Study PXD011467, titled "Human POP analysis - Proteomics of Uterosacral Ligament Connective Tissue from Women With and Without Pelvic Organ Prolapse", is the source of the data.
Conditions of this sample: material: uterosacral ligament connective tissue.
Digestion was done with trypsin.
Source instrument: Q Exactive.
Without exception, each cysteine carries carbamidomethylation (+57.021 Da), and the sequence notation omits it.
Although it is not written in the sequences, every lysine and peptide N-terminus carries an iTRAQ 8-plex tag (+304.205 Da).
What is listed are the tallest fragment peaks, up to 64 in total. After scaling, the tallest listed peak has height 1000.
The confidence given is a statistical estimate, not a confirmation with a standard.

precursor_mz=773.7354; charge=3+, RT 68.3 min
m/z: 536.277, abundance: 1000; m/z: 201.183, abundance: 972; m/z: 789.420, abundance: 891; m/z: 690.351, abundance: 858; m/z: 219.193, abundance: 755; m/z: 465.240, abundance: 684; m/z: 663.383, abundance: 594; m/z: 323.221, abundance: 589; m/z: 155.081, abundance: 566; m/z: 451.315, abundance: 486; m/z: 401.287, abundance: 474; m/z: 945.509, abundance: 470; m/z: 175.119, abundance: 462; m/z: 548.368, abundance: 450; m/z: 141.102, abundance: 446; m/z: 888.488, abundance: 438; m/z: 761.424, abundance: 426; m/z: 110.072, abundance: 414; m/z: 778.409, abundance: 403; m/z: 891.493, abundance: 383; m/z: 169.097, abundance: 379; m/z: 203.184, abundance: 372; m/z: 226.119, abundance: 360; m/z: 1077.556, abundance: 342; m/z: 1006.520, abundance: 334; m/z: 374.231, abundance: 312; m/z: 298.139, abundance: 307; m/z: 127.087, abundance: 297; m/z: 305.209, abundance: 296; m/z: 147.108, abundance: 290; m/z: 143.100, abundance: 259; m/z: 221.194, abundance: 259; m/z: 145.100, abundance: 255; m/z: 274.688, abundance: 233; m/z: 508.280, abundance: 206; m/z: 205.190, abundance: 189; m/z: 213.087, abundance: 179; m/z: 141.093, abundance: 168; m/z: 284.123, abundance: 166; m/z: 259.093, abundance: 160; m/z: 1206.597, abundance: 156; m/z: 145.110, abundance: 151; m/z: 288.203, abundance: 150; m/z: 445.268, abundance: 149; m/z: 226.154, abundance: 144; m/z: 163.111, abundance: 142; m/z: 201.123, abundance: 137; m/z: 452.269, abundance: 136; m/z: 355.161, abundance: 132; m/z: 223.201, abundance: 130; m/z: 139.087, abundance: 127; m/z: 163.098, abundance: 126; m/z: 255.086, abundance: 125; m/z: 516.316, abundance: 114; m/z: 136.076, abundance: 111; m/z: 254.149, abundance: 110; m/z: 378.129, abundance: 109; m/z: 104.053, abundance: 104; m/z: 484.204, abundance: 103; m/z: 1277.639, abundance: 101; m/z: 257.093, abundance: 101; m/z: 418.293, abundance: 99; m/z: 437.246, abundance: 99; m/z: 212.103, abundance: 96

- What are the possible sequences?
  CAPGVVGPAEADIDFDIIR
Confidence in the match: 99%
Runners-up: none close

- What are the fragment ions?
  175.12 → y1
288.20 → y2
401.29 → y3
516.32 → y4
663.38 → y5
778.41 → y6
891.49 → y7
1006.52 → y8
1077.56 → y9
1206.60 → y10
1277.64 → y11
465.24 → b1
536.28 → b2
690.35 → b4
789.42 → b5
888.49 → b6
945.51 → b7
437.25 → a1
508.28 → a2
761.42 → a5
127.09 → PG-CO internal
141.10 → AP-CO internal
155.08 → PG internal
169.10 → AP internal
226.12 → APG internal
254.15 → PGV internal
298.14 → PAE internal
355.16 → GPAE internal
378.13 → DFD internal
484.20 → PAEAD internal

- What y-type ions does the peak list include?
  y1, y2, y3, y4, y5, y6, y7, y8, y9, y10 and y11.

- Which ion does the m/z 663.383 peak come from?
  m/z 663.383 is identified as y5, representing the last 5 residues (FDIIR), charge 1+.

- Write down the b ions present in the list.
  b1, b2, b4, b5, b6 and b7.